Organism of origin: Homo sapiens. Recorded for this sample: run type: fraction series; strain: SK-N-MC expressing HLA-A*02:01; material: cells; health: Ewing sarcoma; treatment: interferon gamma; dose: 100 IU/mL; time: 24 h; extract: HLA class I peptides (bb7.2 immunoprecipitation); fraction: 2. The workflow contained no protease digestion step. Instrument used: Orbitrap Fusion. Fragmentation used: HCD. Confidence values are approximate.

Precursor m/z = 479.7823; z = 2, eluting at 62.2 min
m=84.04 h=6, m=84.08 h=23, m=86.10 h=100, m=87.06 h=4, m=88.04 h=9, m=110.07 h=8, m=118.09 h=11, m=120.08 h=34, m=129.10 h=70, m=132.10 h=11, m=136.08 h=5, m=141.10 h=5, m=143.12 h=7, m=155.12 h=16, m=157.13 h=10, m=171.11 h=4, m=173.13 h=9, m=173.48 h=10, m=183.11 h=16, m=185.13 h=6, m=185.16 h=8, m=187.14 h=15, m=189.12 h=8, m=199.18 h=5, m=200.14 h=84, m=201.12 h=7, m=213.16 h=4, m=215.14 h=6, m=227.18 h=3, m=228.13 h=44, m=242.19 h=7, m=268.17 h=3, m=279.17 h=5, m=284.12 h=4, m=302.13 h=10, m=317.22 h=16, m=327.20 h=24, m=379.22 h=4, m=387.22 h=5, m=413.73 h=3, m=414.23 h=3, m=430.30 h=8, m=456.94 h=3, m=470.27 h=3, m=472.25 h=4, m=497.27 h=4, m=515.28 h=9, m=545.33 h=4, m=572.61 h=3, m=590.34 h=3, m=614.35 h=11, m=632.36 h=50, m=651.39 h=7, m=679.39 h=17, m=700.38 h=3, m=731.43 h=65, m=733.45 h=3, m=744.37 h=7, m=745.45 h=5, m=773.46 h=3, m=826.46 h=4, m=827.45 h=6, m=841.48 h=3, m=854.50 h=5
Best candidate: NLVSDIKAV (0.99)
Mods: none; Theoretical neutral mass: 957.5495 Da; Mass error: +0.6 ppm; Explained intensity: 59%; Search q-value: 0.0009; Protein match: Tetraspanin-17 (TSPAN17, Q96FV3); Location: 258-266; Taxon: Homo sapiens; Neutral mass: 957.550 Da
Ion assignments:
86.10  imm(L/I)
200.14  a2
731.43  y7
632.36  y6
228.13  b2
327.20  b3
84.08  imm(K-NH3)
317.22  y3
118.09  y1
614.35  y6-H2O
302.13  int. VSD
88.04  imm(D)
185.16  int. LV-CO
189.12  y2
430.30  y4
242.19  int. IK
284.12  int. VSD-H2O
171.11  y2-H2O
213.16  int. LV
545.33  y5
87.06  a1
414.23  b4
841.48  b8